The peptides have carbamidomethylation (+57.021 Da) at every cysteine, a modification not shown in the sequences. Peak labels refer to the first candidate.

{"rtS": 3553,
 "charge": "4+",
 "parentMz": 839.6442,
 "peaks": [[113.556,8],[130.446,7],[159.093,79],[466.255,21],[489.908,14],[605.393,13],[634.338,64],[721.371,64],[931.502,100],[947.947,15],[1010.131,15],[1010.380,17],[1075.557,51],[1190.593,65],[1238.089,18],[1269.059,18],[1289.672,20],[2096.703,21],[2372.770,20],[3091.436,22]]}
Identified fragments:
634.338	y5
721.371	y6 +S
931.502	y8 +PL
466.255	y8²⁺
1075.557	y10 +GS
1190.593	y11 +D
1289.672	y12 +V
159.093	immonium W
Best candidate: FSWMGLSDLNQEGTWQWVDGSPLSPSFQR
Posterior probability: 0.60
Other candidates: anything else (prob. 0.40)
Measured neutral mass: 3354.548 Da

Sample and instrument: This sample is of Homo sapiens origin. Digested with trypsin. Fragmented by HCD.